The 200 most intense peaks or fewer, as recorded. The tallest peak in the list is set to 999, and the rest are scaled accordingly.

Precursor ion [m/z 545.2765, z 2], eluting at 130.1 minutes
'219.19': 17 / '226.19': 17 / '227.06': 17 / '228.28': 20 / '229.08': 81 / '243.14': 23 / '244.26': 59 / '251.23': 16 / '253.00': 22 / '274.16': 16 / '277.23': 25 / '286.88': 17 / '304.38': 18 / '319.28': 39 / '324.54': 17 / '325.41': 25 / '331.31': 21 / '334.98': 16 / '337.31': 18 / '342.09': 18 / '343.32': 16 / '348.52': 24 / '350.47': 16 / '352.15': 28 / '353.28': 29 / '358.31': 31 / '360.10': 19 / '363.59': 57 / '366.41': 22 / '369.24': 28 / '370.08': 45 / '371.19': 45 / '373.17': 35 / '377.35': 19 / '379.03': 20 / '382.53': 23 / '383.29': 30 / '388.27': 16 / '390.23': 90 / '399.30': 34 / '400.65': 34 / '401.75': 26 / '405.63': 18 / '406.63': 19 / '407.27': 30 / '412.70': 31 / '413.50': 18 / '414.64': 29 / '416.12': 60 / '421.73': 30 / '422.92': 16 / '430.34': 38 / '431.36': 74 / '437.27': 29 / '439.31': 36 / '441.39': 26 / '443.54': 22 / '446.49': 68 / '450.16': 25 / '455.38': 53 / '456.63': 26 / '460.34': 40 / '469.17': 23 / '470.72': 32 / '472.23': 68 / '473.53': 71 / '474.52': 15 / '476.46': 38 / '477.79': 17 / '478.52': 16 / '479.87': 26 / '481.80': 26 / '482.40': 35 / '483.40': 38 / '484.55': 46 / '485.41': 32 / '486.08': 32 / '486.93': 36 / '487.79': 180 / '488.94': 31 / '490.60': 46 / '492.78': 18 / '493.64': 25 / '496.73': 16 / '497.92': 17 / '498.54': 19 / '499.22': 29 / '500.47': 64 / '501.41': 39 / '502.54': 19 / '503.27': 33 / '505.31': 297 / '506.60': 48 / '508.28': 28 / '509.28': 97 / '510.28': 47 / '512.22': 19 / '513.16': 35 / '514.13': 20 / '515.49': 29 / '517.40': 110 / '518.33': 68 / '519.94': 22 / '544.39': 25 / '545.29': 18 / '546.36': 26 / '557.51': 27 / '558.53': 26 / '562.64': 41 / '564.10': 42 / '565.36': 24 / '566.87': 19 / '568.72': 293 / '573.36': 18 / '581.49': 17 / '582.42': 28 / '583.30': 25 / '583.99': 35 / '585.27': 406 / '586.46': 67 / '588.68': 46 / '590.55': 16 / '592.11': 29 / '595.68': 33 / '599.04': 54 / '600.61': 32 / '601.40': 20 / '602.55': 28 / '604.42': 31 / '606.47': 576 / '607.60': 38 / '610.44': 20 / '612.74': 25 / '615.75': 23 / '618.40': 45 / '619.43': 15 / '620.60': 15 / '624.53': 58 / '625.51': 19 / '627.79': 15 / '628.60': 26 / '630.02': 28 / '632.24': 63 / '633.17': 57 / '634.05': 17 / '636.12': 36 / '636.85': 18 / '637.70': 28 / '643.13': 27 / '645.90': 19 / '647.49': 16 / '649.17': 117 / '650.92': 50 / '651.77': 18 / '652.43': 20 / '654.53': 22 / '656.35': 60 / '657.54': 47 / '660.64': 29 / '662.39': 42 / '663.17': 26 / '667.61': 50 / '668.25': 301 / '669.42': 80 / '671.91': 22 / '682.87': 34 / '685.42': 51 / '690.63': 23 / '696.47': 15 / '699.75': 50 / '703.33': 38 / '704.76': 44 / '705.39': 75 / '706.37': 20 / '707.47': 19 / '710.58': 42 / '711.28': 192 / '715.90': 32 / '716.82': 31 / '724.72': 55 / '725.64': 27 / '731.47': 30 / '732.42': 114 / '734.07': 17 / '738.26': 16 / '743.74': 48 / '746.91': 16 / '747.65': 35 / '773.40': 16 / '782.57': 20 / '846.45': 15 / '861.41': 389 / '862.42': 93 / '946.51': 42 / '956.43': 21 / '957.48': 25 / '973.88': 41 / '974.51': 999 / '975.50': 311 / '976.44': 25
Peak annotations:
  229.08 y(2)
  472.23 b(4)
  505.31 y(4)
  585.27 b(5)
  586.46 b(5) 13C
  618.40 y(5)
  619.43 y(5) 13C
  732.42 b(6)
  861.41 b(7)
  862.42 b(7) 13C
  974.51 y(8)
  975.50 y(8) 13C
Proposed peptides:
  DQVEIFEIP (prob. 95%)
Modifications: none | Elemental formula: C50H76N10O17 | Theoretical neutral mass: 1088.5390 Da | Explained intensity: 28% | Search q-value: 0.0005 | Neutral mass: 1088.538 Da

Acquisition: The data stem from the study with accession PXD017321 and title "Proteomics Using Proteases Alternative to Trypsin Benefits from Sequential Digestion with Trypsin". Organism: Schizosaccharomyces pombe OY26. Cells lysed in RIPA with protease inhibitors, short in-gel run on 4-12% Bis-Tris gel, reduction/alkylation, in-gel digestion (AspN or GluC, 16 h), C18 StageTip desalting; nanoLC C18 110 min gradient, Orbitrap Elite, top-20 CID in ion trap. Conditions of this sample: strain: oy26; material: whole cell lysate; extract: in-gel digest with AspN. Digestion: Asp-N. The peptide ions were fragmented by CID; the mass spectrometer was LTQ Orbitrap Elite. Fragment masses are of low resolution, good to about 0.5 m/z.